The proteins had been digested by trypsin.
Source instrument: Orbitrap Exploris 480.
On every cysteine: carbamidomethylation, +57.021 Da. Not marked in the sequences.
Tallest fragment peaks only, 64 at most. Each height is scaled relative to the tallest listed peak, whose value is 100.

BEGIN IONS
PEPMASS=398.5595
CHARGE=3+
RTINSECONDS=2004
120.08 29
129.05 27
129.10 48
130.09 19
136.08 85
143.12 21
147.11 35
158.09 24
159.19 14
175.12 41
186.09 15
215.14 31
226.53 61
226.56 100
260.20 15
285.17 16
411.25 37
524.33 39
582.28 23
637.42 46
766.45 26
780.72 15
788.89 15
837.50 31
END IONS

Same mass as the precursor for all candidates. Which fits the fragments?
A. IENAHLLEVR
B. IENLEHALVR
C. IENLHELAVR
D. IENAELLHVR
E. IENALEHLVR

Option D. Matched b and y ions by option: 3 for A, 2 for B, 2 for C, 6 for D and 4 for E.

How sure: 99%
Peak annotations:
y1: 175.12
y3: 411.25
y4: 524.33
y5: 637.42
y6: 766.45
y7: 837.50
y1-NH3: 158.09
a2: 215.14